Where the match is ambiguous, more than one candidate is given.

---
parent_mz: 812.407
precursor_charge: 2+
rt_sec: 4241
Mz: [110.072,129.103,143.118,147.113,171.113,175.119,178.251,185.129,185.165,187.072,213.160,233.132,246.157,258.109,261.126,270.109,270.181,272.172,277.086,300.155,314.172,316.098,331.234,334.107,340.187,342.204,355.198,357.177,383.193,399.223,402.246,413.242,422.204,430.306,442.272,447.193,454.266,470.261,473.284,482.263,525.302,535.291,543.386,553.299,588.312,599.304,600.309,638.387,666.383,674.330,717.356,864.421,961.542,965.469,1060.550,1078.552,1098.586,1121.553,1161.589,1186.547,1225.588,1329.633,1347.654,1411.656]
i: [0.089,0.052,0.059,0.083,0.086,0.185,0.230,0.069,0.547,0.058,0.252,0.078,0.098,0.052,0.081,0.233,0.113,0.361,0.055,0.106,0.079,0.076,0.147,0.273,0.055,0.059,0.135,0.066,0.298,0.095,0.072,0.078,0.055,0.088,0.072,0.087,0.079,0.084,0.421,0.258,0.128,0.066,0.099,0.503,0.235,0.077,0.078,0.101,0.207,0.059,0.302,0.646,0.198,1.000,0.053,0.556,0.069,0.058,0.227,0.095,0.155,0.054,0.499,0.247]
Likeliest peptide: VIGEM(ox)LTFEDAGVAR 0.99
Modifications: oxidation on M5
Backbone bonds with an ion: 12 of 14
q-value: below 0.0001
Precursor neutral mass: 1622.799 Da
Order not shown by the fragments: V1-I2, G12-V13
Interpreted peaks: {"int(IG-CO)": 143.12, "int(IG)": 171.11, "y1+": 175.12, "a2+": 185.17, "int(GE)": 187.07, "b2+": 213.16, "int(M(ox)L-CO)": 233.13, "y2+": 246.16, "int(M(ox)L)": 261.13, "b3+": 270.18, "int(EM(ox))": 277.09, "int(IGE)": 300.16, "int(GEM(ox)-H2O)": 316.10, "int(GEM(ox))": 334.11, "b4+": 399.22, "y4+": 402.25, "int(IGEM(ox))": 447.19, "y5+": 473.28, "b5-CH4SO+": 482.26, "y6+": 588.31, "y7+": 717.36, "y8+": 864.42, "y9+": 965.47, "y10-H2O+": 1060.55, "y10+": 1078.55, "y11-CH4SO+": 1161.59, "y11+": 1225.59, "y13-CH4SO+": 1347.65, "y13+": 1411.66}

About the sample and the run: Sample source (organism): Moorella thermoacetica ATCC 39073. The sample: strain: ATCC 39073. The peptides result from digestion with trypsin. The mass spectrometer used was Orbitrap Fusion Lumos, with HCD as the fragmentation method.